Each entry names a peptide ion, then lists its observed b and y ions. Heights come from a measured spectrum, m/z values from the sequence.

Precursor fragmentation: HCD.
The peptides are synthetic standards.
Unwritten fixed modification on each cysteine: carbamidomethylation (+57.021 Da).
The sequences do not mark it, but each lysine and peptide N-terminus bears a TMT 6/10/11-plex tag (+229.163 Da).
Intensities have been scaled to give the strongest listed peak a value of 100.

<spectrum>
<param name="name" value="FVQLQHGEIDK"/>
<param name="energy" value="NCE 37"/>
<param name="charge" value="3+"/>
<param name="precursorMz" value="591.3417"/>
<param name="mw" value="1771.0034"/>
<x>376.28 377.24 464.26 476.31 491.30 491.79 520.30 584.82 604.37 641.36 648.86 698.39 698.87 717.45 733.43 790.45 845.51 927.51 1039.59 1055.57 1168.65</x>
<y>51 16 27 31 35 11 17 15 100 2 1 2 4 49 22 77 57 19 1 1 2</y>
<label>"y1" "b1" "y6++" "b2" "y2" "b6++" "b7++" "b8++" "b3" "b9++" "y9++" "y10++" "b10++" "b4" "y4" "y5" "b5" "y6" "b7" "y7" "y8"</label>
</spectrum>

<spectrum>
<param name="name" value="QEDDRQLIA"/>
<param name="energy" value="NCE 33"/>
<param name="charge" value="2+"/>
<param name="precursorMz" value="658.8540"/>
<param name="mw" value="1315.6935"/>
<x>358.23 437.22 501.25 557.79 600.38 602.30 614.33 715.41 717.33</x>
<y>17 33 17 50 33 100 100 83 33</y>
<label>"b1" "b5++" "b6++" "b7++" "y5" "b3" "b8++" "y6" "b4"</label>
</spectrum>

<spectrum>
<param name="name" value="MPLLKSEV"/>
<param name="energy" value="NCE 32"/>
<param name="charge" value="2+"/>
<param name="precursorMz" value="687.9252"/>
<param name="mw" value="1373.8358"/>
<x>361.21 507.82 521.35 564.86 571.35 629.39 691.42 804.50 1014.64</x>
<y>100 11 16 5 5 32 11 5 47</y>
<label>"b1" "y7++" "b5++" "b6++" "b3" "b7++" "y4" "y5" "y7"</label>
</spectrum>

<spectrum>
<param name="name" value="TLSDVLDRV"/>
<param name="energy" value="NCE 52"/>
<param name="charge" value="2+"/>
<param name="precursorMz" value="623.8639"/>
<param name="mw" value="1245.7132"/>
<x>118.09 274.19 331.22 389.21 444.30 502.30 531.33 601.37 646.36 745.43</x>
<y>2 50 46 4 19 44 12 10 100 5</y>
<label>"y1" "y2" "b1" "y3" "b2" "y4" "b3" "y5" "b4" "b5"</label>
</spectrum>

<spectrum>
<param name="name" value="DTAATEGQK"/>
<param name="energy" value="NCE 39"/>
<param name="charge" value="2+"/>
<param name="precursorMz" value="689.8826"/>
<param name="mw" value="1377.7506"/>
<x>345.20 376.28 446.24 517.28 561.36 588.32 689.37 690.40 791.45 818.41 862.48 875.43 1034.57</x>
<y>9 10 4 5 9 5 25 100 5 4 5 3 4</y>
<label>"b1" "y1" "b2" "b3" "y3" "b4" "b5" "y4" "y5" "b6" "y6" "b7" "y8"</label>
</spectrum>

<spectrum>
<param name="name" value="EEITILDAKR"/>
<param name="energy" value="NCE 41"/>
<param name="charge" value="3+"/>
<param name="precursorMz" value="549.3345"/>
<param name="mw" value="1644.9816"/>
<x>175.12 266.69 302.21 359.21 359.72 416.27 472.81 488.26 523.33 532.38 579.87 601.34 603.41 644.40 702.39 718.44 736.44 815.47 831.52 928.56 944.61 1043.58 1045.66 1114.62 1158.74 1287.78</x>
<y>56 3 100 22 5 3 4 65 7 2 10 42 17 13 66 9 14 22 12 6 7 20 14 3 3 3</y>
<label>"y1" "y2++" "y3++" "b1" "y4++" "y5++" "y6++" "b2" "y7++" "y2" "y8++" "b3" "y3" "y9++" "b4" "y4" "b9++" "b5" "y5" "b6" "y6" "b7" "y7" "b8" "y8" "y9"</label>
</spectrum>

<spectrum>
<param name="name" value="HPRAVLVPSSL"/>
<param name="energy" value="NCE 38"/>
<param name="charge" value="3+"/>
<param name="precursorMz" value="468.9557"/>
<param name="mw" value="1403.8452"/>
<x>110.07 132.10 219.13 310.70 367.23 395.75 403.22 452.29 501.82 550.35 593.87 637.38 691.42 790.49 903.57 1002.64</x>
<y>18 33 22 3 13 20 7 100 85 16 20 4 2 4 15 12</y>
<label>"immonium H" "y1" "y2" "b3++" "b1" "b5++" "y4" "b6++" "b7++" "b8++" "b9++" "b10++" "b4" "b5" "b6" "b7"</label>
</spectrum>

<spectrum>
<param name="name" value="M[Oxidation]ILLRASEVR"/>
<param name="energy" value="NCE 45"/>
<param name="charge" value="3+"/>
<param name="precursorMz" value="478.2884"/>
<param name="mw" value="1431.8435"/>
<x>175.12 274.19 359.20 377.21 403.23 415.75 490.26 528.83 561.30 603.37 943.57 1056.65</x>
<y>81 100 3 14 4 4 20 7 40 2 1 2</y>
<label>"y1" "y2" "y6++" "b1" "y3" "y7++" "y4" "y9++" "y5" "b3" "y8" "y9"</label>
</spectrum>

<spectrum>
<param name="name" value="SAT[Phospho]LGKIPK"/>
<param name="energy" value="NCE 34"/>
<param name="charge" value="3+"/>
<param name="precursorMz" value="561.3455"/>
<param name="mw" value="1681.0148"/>
<x>237.17 317.20 376.28 388.24 472.34 473.33 500.85 548.81 557.39 569.25 586.41 605.35 683.42 739.36</x>
<y>1 11 12 8 11 69 40 21 100 3 12 21 1 1</y>
<label>"y2++" "b1" "y1" "b2" "y4++" "y2" "y5++" "b6++" "y6++" "b3" "y3" "b7++" "y8++" "b5"</label>
</spectrum>